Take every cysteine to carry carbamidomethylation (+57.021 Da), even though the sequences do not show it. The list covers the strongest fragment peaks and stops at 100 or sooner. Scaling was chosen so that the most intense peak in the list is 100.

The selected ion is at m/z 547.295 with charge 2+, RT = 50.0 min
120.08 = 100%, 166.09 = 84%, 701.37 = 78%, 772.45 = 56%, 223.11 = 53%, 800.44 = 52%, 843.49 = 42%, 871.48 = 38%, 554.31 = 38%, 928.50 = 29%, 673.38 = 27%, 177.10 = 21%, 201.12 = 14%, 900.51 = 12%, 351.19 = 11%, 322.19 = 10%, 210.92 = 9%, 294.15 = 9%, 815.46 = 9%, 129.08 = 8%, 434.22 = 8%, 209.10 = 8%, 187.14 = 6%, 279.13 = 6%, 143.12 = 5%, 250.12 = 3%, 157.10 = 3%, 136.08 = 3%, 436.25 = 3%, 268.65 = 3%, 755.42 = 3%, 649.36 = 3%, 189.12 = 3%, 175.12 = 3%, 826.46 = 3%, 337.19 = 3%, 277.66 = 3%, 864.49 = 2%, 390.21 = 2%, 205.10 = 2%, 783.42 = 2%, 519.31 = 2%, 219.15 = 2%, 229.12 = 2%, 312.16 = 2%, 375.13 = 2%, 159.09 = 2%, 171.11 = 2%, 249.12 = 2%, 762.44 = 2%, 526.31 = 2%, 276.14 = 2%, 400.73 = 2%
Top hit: RPATQFVAGF
ID confidence: almost certain
PTMs: none
Elemental formula: C51H76N14O13
Explained intensity: 82%
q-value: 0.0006
Protein: Sugar ABC transporter, ATP-binding protein (BruAb1_0233, Q57FE4)
Location: 224-233
Organism: Brucella abortus
Observed mass: 1092.575 Da
Cleavage: one end was not made by the enzyme
Peaks accounted for:
166.09 y1+
223.11 y2+
294.15 y3+
554.31 b5+
277.66 b5++
701.37 b6+
351.19 b6++
800.44 b7+
400.73 b7++
871.48 b8+
436.25 b8++
928.50 b9+
205.10 y2-H2O+
276.14 y3-H2O+
268.65 b5-H2O++
783.42 b7-NH3+
526.31 a5+
673.38 a6+
772.45 a7+
843.49 a8+
900.51 a9+
143.12 internal VA-CO
171.11 internal VA
120.08 immonium F

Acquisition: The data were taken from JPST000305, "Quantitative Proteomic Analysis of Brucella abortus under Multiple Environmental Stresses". Sample organism: Brucella abortus. Sample conditions: strain: 104-M; material: cells. Enzyme: trypsin. MS/MS acquired on Q Exactive.